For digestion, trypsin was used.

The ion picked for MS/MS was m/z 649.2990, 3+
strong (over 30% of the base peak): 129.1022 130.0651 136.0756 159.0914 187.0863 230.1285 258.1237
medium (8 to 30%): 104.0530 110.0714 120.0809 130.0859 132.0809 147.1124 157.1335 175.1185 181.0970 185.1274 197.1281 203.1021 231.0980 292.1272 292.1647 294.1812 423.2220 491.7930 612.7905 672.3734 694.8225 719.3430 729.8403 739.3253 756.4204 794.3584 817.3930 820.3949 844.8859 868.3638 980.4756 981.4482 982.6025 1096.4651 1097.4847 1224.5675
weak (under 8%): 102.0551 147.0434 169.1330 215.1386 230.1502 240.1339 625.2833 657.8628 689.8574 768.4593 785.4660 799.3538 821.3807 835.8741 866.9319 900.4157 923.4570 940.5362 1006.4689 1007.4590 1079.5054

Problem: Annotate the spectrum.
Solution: 147.1124 y1; 294.1812 y2; 423.2220 y3; 625.2833 y5; 739.3253 y6; 868.3638 y7; 981.4482 y8; 1096.4651 y9; 1224.5675 y10; 612.7905 y10^2; 729.8403 y12^2; 794.3584 y13^2; 844.8859 y14^2; 258.1237 b2; 129.1022 y1-18; 130.0859 y1-17; 835.8741 y14-18^2; 230.1285 a2; 203.1021 internal TE-28; 231.0980 internal TE; 292.1647 internal YK; 102.0551 imm E; 120.0809 imm F; 136.0756 imm Y; 159.0914 imm W

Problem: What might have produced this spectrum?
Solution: AWTEAYKDLENSDEFK (confident)

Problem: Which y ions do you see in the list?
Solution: y1, y2, y3, y5, y6, y7, y8, y9, y10, y12, y13 and y14.